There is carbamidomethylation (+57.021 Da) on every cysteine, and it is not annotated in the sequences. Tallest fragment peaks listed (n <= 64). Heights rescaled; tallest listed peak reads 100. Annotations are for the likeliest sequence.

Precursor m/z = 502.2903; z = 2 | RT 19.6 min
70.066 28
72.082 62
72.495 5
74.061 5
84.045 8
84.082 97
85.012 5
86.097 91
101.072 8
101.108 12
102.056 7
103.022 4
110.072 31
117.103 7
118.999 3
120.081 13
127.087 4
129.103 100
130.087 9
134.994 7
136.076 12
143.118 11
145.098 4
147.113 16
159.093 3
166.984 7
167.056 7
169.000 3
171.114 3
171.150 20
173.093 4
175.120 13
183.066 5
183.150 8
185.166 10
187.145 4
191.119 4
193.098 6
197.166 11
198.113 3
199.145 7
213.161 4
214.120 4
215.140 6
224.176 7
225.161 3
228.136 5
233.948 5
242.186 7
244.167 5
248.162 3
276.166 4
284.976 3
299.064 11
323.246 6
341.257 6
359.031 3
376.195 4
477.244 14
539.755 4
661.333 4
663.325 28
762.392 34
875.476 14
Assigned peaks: 175.120 (y1 +R), 376.195 (y3 +SN), 477.244 (y4 +T), 663.325 (y5 +W), 762.392 (y6 +V), 875.476 (y7 +L), 242.186 (b2 +KL), 341.257 (b3 +V), 224.176 (b2-H2O), 225.161 (b2-NH3), 323.246 (b3-H2O), 101.108 (a1), 72.082 (Imm-V), 74.061 (Imm-T), 84.082 (Imm-K-NH3), 86.097 (Imm-L/I), 159.093 (Imm-W)
Candidates:
1) KLVWTSNR, probability 0.99
Modified residues: none | Formula: C45H74N14O12 | Mass error: +5.0 ppm | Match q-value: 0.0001

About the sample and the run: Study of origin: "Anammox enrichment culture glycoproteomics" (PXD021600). Species listed for the study: Candidatus Kuenenia stuttgartensis and Candidatus Brocadia sapporoensis. The sample: material: enrichment culture biomass. Digestion enzyme: trypsin. Instrument: Q Exactive, HCD.